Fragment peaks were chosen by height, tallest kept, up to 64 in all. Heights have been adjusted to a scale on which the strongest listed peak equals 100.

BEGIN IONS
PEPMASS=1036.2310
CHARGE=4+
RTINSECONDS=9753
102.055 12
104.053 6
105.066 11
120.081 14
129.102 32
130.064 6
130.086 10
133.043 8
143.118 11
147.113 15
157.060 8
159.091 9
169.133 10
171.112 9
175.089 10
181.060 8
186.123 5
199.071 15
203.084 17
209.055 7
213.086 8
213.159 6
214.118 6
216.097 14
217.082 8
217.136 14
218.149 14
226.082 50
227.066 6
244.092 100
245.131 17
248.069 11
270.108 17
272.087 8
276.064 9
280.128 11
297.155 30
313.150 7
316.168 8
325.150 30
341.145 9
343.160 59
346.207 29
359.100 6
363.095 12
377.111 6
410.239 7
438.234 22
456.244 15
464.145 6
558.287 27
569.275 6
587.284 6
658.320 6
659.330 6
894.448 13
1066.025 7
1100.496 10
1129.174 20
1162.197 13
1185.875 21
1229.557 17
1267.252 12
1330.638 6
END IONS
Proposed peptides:
1. ENVLMAVSC(cam)DTFDASKEDINN(deam)DRITIEWTNTPDGAAK (65%)
2. ENVLMAVSC(cam)DTFDASKEDIN(deam)NDRITIEWTNTPDGAAK (15%)
3. ENVLMAVSC(cam)DTFDASKEDINNDRITIEWTN(deam)TPDGAAK (5%)
The peaks do not settle the modification site.
Neutral mass: 4140.895 Da
Labelled peaks, assuming the first:
ion	m/z
b(2)	244.092
b(3)	343.160
b(2)-H2O	226.082
y(1)-H2O	129.102
b(3)-H2O	325.150
y(4)	346.207
y(6)	558.287
b(4)-H2O	438.234
y(32)+++	1185.875
y(30)+++	1129.174
y(33)+++	1229.557
internal MA	203.084
internal LM	245.131
internal PDG	270.108
b(4)	456.244
internal DT-H2O	199.071
y(1)	147.113
y(2)	218.149
internal LM-CO	217.136
a(2)	216.097
imm. F	120.081
y(31)+++	1162.197
y(16)++	894.448
a(1)	102.055
y(34)+++	1267.252
internal SC(cam)D	363.095
internal AV-CO	143.118
internal SC(cam)	248.069
y(1)-NH3	130.086
internal MA-CO	175.089
internal C(cam)D	276.064
internal AV	171.112
internal PDGA	341.145
imm. W	159.091
internal DT	217.082
internal PD	213.086
internal LMA	316.168
imm. C(cam)	133.043
internal NTP	313.150
internal VL	213.159
y(7)	659.330
b(5)-H2O	569.275
b(6)	658.320
b(2)-NH3	227.066
imm. M	104.053
internal NV	214.118
internal SC(cam)DT	464.145
internal C(cam)DT	377.111
internal C(cam)DT-H2O	359.100
y(24)++	1330.638
b(5)	587.284
internal NV-CO	186.123

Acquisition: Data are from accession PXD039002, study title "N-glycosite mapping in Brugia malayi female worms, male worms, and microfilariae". The material is from Brugia malayi. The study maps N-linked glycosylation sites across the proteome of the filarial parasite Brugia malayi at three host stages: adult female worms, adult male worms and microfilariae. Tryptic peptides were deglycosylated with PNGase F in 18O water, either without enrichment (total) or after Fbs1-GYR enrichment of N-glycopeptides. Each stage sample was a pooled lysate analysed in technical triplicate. Conditions of this sample: material: whole worms; time: adult male; treatment: PNGase F deglycosylation in 18O water; extract: total tryptic peptides (no enrichment). enzyme=trypsin. Spectra were acquired on Q Exactive.